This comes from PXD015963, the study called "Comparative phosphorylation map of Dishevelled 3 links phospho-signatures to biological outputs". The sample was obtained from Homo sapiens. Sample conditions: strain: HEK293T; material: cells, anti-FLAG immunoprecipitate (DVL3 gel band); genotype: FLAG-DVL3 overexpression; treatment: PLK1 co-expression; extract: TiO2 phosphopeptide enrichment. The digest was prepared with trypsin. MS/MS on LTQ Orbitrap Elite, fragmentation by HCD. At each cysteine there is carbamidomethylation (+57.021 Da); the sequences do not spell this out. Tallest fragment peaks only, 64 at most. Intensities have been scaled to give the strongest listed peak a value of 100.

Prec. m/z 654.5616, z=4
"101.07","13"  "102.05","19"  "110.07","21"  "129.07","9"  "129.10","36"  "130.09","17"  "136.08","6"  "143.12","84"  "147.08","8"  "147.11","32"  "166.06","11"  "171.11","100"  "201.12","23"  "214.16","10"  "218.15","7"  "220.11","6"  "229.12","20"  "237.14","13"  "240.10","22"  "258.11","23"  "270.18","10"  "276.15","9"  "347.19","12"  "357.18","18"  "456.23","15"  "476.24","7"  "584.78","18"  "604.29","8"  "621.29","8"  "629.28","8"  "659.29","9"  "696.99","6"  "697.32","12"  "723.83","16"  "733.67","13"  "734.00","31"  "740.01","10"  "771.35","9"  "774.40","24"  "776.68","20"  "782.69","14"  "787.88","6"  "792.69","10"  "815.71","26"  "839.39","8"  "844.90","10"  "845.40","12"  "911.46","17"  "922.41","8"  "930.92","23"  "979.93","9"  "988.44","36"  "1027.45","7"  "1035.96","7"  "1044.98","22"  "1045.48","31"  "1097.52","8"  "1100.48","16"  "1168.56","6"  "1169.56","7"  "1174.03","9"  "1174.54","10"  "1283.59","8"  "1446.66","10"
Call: VAVEQLDGDNKYDAGEHGLQEAEK
How sure: very strong
Mods: none
Calculated mass: 2614.2147 Da
Precursor error: +1.0 ppm
Matched intensity: 81%
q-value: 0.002
Protein match: Ubiquitin carboxyl-terminal hydrolase 7 (USP7, Q93009)
Residues: 368-391
Organism: Homo sapiens
Neutral mass: 2614.217 Da
Specificity: one end was not made by the enzyme
Fragment matches:
101.07: imm(Q)
102.05: imm(E)
110.07: imm(H)
129.07: int(AG)
129.10: y1-H2O
130.09: y1-NH3
136.08: imm(Y)
143.12: a2
147.11: y1
171.11: b2
201.12: int(VE-CO)
229.12: int(VE)
240.10: int(EQ-H2O)
258.11: int(EQ)
270.18: b3
276.15: y2
347.19: y3
357.18: int(VEQ)
456.23: y8++
476.24: y4
584.78: y11++
604.29: y5
659.29: y18+++
696.99: y19+++
697.32: y19+++ isotope
723.83: y13++
774.40: y7
782.69: y21+++
787.88: y14++
815.71: y22+++
839.39: y23+++
844.90: y15++
845.40: y15++ isotope
911.46: y8
922.41: y17-NH3++
930.92: y17++
988.44: y18++
1035.96: y19-H2O++
1044.98: y19++
1045.48: y19++ isotope
1097.52: y10
1100.48: y20-NH3++
1168.56: y11
1169.56: y11 isotope
1283.59: y12
1446.66: y13